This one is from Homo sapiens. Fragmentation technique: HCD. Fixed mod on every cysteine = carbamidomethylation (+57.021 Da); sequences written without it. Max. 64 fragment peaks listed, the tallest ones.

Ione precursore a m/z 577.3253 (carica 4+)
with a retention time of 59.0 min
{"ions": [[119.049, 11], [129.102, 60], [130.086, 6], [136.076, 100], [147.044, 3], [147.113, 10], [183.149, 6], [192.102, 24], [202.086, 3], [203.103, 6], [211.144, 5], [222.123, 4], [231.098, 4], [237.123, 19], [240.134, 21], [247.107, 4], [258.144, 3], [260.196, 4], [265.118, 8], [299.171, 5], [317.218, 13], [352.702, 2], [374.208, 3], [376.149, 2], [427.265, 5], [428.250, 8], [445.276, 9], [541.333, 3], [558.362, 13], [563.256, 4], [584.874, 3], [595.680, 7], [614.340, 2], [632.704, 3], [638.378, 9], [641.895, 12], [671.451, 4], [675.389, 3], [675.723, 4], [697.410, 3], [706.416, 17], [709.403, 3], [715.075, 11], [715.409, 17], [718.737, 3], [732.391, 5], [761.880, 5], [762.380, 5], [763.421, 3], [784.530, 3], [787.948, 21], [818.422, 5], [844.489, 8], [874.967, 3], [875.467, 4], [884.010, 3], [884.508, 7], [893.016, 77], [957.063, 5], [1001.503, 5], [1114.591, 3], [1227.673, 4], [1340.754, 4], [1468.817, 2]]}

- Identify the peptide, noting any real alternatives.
    YTEKPLYENLRDILLQGLK (confidence 99%)

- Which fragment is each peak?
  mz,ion
129.102,y1-H2O
130.086,y1-NH3
136.076,immonium Y
147.113,y1
183.149,int. PL-CO
203.103,int. TE-CO
211.144,int. PL
231.098,int. TE
237.123,a2
240.134,int. EK-H2O
247.107,b2-H2O
258.144,int. EK
260.196,y2
265.118,b2
299.171,int. LQG
317.218,y3
374.208,int. PLY
376.149,b3-H2O
427.265,y4-H2O
428.250,y4-NH3
445.276,y4
541.333,y5-NH3
558.362,y5
584.874,y10²⁺
595.680,y15³⁺
638.378,y16³⁺
641.895,y11²⁺
697.410,y12-H2O²⁺
706.416,y12²⁺
715.075,y18³⁺
715.409,y18³⁺ 13C
732.391,b6
761.880,b12²⁺
762.380,b12²⁺ 13C
784.530,y7
787.948,y13²⁺
818.422,b13²⁺
844.489,y14²⁺
874.967,b14²⁺
875.467,b14²⁺ 13C
884.010,y15-H2O²⁺
884.508,y15-NH3²⁺
893.016,y15²⁺
957.063,y16²⁺

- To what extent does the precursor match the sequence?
  Calculation gives m/z 577.3243, hence an error of +1.7 ppm.

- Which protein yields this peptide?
  Serine/threonine-protein kinase VRK1 (VRK1, Q99986), residues 311 to 329.